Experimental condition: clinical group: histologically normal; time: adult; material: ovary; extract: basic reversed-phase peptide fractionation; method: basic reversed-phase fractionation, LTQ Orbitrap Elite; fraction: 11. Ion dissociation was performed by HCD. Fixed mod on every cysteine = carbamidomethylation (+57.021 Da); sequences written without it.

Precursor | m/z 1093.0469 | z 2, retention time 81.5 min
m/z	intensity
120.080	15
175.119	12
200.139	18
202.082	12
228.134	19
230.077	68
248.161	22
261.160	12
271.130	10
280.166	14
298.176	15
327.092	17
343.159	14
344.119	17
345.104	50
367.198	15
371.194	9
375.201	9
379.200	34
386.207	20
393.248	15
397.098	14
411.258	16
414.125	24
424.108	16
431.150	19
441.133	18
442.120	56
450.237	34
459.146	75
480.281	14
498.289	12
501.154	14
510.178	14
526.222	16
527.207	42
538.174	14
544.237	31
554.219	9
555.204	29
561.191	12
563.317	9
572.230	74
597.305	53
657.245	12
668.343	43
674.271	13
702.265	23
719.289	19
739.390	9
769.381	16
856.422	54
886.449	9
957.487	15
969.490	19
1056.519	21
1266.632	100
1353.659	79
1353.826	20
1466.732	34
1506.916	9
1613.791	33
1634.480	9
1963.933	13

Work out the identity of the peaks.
[(248.161, "y2 +TK"), (379.200, "y3 +M"), (450.237, "y4 +A"), (597.305, "y5 +F"), (668.343, "y6 +A"), (856.422, "y8 +ST"), (230.077, "b2 +DN"), (345.104, "b3 +D"), (459.146, "b4 +N"), (572.230, "b5 +I"), (327.092, "b3-H2O"), (441.133, "b4-H2O"), (442.120, "b4-NH3"), (554.219, "b5-H2O"), (555.204, "b5-NH3"), (702.265, "b6-NH3"), (202.082, "a2"), (431.150, "a4"), (544.237, "a5"), (200.139, "int. NI-CO"), (228.134, "int. NI"), (261.160, "int. IF"), (280.166, "int. LSP-H2O"), (298.176, "int. LSP"), (343.159, "int. DNI"), (344.119, "int. NDN"), (375.201, "int. NIF"), (411.258, "int. LSPL"), (498.289, "int. PLSIS"), (120.080, "imm F")]

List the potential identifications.
DNDNIFLSPLSISTAFAMTK
Certainty: 99%
Close rivals: none in contention

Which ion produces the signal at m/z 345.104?
For m/z 345.104, the assignment is b3: the first 3 residues (DND), charge 1+.